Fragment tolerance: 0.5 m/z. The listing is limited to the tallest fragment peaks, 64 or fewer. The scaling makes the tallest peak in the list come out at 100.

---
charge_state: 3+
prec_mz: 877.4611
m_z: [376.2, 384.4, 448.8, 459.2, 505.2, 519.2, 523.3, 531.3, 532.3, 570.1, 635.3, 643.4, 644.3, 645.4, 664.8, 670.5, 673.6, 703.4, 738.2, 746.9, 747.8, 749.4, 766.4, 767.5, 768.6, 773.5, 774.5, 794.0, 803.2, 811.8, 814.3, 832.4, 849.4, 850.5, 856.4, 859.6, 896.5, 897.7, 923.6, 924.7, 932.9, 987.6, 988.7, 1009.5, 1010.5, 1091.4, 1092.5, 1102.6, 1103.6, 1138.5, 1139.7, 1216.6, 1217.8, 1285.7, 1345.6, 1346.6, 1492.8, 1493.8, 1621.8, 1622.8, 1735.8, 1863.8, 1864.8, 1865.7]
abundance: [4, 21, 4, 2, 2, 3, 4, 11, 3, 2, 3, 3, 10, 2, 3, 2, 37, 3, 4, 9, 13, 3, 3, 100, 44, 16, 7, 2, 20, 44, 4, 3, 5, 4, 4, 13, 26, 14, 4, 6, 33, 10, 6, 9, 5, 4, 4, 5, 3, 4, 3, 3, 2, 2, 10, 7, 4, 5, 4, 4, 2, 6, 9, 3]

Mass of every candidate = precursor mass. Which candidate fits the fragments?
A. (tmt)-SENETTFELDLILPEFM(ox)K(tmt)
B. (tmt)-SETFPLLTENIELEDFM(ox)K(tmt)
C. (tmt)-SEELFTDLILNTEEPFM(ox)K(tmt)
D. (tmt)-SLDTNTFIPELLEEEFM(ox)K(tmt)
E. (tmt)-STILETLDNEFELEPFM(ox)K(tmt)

Chosen: E ((tmt)-STILETLDNEFELEPFM(ox)K(tmt)).

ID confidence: 99%
Annotation: 376.2 y1 | 384.4 y4++ | 448.8 y5++ | 523.3 y2 | 531.3 b3 | 532.3 b3 isotope | 643.4 y8++ | 644.3 b4 | 645.4 b4 isotope | 670.5 y3 | 673.6 b10++ | 746.9 b11++ | 749.4 y4-H2O | 767.5 y4 | 768.6 y4 isotope | 773.5 b5 | 774.5 b5 isotope | 811.8 b12++ | 856.4 b6-H2O | 896.5 y5 | 897.7 y5 isotope | 923.6 b14-H2O++ | 932.9 b14++ | 987.6 b7 | 988.7 b7 isotope | 1009.5 y6 | 1010.5 y6 isotope | 1102.6 b8 | 1103.6 b8 isotope | 1138.5 y7 | 1139.7 y7 isotope | 1216.6 b9 | 1217.8 b9 isotope | 1285.7 y8 | 1345.6 b10 | 1346.6 b10 isotope | 1492.8 b11 | 1493.8 b11 isotope | 1621.8 b12 | 1622.8 b12 isotope